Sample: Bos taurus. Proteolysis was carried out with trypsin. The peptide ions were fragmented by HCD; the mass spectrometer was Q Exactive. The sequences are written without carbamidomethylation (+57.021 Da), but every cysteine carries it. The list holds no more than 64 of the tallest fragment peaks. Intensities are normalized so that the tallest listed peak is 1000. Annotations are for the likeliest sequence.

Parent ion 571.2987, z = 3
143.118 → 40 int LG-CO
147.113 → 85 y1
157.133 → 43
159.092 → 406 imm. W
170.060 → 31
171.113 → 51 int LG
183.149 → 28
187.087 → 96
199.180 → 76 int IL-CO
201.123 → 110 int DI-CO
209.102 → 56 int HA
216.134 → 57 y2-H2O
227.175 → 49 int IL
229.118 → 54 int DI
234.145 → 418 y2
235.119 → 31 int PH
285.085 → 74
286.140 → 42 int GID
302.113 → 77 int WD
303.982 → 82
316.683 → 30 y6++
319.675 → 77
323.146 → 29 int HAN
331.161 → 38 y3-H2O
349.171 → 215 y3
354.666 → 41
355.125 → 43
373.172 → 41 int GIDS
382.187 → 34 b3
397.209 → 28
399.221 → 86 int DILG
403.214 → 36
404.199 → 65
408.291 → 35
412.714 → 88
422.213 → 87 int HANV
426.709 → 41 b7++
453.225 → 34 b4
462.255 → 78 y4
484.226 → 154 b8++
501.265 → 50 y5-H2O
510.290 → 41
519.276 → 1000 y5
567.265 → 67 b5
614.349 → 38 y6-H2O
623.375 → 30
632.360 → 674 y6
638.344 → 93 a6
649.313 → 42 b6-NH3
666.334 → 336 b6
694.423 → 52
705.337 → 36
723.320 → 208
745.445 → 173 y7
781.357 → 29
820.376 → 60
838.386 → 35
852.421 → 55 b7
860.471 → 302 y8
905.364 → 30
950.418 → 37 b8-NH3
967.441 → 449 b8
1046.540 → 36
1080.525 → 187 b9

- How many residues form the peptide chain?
  15 residues in total.

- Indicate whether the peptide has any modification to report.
  No reportable modification.

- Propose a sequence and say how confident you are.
  #1 FPHANVWDILGIDSK, 0.99

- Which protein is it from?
  UDP-glucose ceramide glucosyltransferase-like 1 (UGGT2, A0AAA9RVW3), residues 581 to 595.

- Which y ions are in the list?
  y1, y2, y3, y4, y5, y6, y7 and y8.

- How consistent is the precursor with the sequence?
  Theory gives m/z 571.2983; the error is then +0.8 ppm.

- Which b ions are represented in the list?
  b3, b4, b5, b6, b7, b8 and b9.